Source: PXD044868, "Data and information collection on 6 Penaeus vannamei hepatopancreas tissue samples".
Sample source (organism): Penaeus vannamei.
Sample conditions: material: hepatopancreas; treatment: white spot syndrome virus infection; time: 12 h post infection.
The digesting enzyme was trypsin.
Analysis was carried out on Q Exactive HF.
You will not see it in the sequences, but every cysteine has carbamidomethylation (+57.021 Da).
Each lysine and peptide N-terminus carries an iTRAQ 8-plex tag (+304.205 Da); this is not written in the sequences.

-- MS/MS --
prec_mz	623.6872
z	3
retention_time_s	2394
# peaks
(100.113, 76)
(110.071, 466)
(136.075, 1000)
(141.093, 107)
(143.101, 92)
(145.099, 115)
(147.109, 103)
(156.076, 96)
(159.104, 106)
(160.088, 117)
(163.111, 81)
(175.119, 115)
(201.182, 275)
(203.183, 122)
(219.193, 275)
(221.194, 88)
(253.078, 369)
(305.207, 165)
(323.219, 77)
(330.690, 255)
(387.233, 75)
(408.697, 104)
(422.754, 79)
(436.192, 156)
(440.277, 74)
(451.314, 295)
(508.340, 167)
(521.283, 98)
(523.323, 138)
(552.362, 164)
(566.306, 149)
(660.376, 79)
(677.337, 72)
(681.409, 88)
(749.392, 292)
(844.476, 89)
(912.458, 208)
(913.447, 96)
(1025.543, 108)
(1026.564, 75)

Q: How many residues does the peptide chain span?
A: 12 residues in total.

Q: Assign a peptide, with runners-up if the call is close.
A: FAHLAATDMVGK
Reliability: 99%

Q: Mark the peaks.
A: 451.31 = y1 | 508.34 = y2 | 1025.54 = y7 | 523.32 = b2 | 660.38 = b3 | 330.69 = b3++ | 387.23 = b4++ | 422.75 = b5++ | 566.31 = b8++ | 110.07 = imm. H

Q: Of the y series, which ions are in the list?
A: y1, y2 and y7.